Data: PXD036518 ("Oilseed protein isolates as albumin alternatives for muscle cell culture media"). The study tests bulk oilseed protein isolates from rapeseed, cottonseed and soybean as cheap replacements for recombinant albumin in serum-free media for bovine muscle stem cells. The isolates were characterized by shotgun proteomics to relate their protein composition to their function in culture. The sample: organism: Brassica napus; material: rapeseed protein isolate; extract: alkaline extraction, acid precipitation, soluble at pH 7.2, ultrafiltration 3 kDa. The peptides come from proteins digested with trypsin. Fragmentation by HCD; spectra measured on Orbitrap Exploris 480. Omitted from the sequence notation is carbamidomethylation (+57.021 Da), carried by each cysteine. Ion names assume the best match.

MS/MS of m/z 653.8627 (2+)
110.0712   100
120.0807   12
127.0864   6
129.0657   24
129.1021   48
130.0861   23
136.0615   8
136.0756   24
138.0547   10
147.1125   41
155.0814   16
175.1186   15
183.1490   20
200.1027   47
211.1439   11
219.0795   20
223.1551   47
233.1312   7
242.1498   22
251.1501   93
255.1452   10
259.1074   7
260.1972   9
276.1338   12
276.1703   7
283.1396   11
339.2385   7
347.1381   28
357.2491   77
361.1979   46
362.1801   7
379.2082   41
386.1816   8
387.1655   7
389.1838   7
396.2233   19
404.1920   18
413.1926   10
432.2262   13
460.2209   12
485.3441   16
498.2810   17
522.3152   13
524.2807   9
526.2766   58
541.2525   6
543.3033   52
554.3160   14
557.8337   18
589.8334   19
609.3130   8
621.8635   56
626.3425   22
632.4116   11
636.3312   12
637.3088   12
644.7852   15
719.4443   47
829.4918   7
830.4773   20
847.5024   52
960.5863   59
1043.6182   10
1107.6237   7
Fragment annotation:
- y1, 147.11
- y2, 260.20
- y3, 357.25
- y4, 485.34
- y5, 632.41
- y6, 719.44
- y7, 847.50
- y8, 960.59
- y9, 1107.62
- y9 2+, 554.32
- y10 2+, 589.83
- b2, 129.07
- b3, 200.10
- b4, 347.14
- b5, 460.22
- y1-H2O, 129.10
- y1-NH3, 130.09
- y3-H2O, 339.24
- y7-H2O, 829.49
- y7-NH3, 830.48
- y9-CH4SO, 1043.62
- y9-CH4SO 2+, 522.32
- y10-CH4SO 2+, 557.83
- b4-CH4SO, 283.14
- b5-CH4SO, 396.22
- b6-CH4SO, 524.28
- a5, 432.23
- precursor-CH4SO 2+, 621.86
- int. M(+15.99)LQ, 389.18
- imm(F), 120.08
Possible identities:
1) GAAM(+15.99)LQSFKPIK, probability 99%
Modified residues: oxidation on M4
Molecular formula: C59H99N15O16S
From protein: BnaCnng34690D protein (BnaCnng34690D, A0A078J7H4)
Location: 35-46